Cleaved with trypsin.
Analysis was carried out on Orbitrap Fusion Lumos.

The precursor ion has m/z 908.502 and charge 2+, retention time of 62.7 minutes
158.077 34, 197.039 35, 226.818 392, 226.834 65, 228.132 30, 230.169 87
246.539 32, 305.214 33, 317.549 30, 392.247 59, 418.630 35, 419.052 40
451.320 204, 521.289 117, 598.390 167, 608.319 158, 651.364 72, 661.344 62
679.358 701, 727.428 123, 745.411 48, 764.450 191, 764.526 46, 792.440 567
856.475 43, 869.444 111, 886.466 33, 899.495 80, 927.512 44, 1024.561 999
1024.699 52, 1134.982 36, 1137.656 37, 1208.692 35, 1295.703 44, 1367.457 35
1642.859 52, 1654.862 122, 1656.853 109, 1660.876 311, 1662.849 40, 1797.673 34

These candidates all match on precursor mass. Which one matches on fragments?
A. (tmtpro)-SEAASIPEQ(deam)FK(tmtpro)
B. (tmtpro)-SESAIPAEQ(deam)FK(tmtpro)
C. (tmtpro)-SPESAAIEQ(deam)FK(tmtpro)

Answer: B
The b and y ion matches total 7 for A, 14 for B and 5 for C.

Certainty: very high
Peak assignments: 451.32 (y1), 598.39 (y2), 727.43 (y3), 856.48 (y4), 927.51 (y5), 1024.56 (y6), 1137.66 (y7), 1208.69 (y8), 1295.70 (y9), 392.25 (b1), 521.29 (b2), 608.32 (b3), 679.36 (b4), 792.44 (b5), 661.34 (b4-H2O), 651.36 (a4), 764.45 (a5), 899.50 (precursor-H2O 2+), 305.21 (whole tag)